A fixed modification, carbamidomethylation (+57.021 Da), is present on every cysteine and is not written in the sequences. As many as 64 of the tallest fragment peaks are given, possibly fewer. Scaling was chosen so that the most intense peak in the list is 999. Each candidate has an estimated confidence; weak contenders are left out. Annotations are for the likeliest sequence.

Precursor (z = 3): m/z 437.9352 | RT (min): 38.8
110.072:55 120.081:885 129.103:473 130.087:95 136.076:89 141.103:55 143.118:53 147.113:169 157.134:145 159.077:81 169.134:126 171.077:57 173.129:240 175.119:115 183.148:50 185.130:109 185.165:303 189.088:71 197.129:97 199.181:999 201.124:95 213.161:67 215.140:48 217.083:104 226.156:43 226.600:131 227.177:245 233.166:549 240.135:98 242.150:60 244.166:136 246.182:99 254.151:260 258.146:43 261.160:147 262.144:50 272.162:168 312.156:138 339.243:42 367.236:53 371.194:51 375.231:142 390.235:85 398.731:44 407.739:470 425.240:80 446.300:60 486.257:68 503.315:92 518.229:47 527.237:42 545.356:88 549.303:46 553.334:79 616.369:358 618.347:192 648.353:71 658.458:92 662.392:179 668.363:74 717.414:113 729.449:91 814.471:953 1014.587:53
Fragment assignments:
y1	147.113
y2	262.144
y3	390.235
y4	503.315
y5	618.347
y6	717.414
y7	814.471
y7^2+	407.739
y9	1014.587
b2	227.177
y1-H2O	129.103
y1-NH3	130.087
y7-H2O^2+	398.731
b4-H2O	367.236
a2	199.181
internal LAS-H2O	254.151
internal LAS	272.162
internal PVD	312.156
internal IPVD	425.240
internal PVDLK	553.334
internal PVDLKD	668.363
Suggested sequence: ILASIPVDLKDK, probability 0.99
Mods: none; Calculated monoisotopic mass: 1310.7810 Da; Share of listed intensity explained: 47%; Backbone bonds with an ion: 9 of 11; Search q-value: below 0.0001; Neutral mass: 1310.784 Da; Stretches of unproven order: S4-I5

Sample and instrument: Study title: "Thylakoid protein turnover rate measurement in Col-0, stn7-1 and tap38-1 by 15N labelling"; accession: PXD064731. Material from Arabidopsis thaliana was analysed. Sample conditions: strain: Col-0; genotype: wild type; treatment: 15N metabolic labelling. Digestion: trypsin. Measured on Orbitrap Exploris 240 (HCD).